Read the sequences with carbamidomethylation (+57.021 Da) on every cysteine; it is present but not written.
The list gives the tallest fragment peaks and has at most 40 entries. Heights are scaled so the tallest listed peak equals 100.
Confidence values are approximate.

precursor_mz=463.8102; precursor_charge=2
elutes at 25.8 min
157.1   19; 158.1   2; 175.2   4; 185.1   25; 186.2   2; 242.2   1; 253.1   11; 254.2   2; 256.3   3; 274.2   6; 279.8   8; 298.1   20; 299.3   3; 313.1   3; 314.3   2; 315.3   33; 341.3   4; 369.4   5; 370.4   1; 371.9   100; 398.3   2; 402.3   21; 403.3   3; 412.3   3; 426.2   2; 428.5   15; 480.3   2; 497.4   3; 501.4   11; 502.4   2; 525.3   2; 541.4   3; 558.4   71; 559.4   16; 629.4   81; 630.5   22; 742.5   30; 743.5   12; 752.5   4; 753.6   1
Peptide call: ALIAGVKVR, probability 0.99
Elemental formula: C42H79N13O10
Calculated monoisotopic mass: 925.6073 Da
Intensity explained: 94%
Bonds covered: 8 of 8
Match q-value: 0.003
Labelled peaks: y1 at 175.2, y2 at 274.2, y3 at 402.3, y4 at 501.4, y5 at 558.4, y5^2+ at 279.8, y6 at 629.4, y6^2+ at 315.3, y7 at 742.5, y7^2+ at 371.9, y8^2+ at 428.5, b2 at 185.1, b3 at 298.1, b4 at 369.4, b5 at 426.2, b6 at 525.3, b8 at 752.5, y2-18 at 256.3, y5-17 at 541.4, a4 at 341.3, a6 at 497.4, y1-18 or a2 at 157.1, b4 isotope at 370.4, y3 isotope at 403.3, y4 isotope at 502.4, y5 isotope at 559.4, y6 isotope at 630.5, y7 isotope at 743.5, b8 isotope at 753.6

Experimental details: The proteins were cleaved with trypsin. Instrument: LTQ Orbitrap Elite, CID. Fragment m/z values are accurate only to about 0.5.